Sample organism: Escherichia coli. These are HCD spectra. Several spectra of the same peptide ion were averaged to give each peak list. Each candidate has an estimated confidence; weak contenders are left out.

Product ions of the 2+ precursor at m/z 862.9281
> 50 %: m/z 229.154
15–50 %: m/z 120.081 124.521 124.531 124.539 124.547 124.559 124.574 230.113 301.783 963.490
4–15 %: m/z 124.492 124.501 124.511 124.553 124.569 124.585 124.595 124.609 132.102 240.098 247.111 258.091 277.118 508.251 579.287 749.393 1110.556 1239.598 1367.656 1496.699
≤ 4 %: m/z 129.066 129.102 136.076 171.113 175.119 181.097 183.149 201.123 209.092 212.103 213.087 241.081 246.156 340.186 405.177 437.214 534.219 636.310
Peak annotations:
132.10  y1
229.15  y2
437.21  b4
508.25  b5
579.29  b6
636.31  b7
749.39  b8
963.49  b10
1110.56  b11
1239.60  b12
1367.66  b13
1496.70  b14
340.19  y3-H2O
405.18  int. FEQ
534.22  int. FEQE
120.08  imm. F
Possible sequences:
- GEIHAAGLDVFEQEPL (99%)
Mods: none; Elemental formula: C77H117N19O26; Monoisotopic mass: 1723.8417 Da; Explained intensity: 40%; Bonds covered: 11 of 15; Protein: Glyoxylate/hydroxypyruvate reductase B (ghrB, P37666)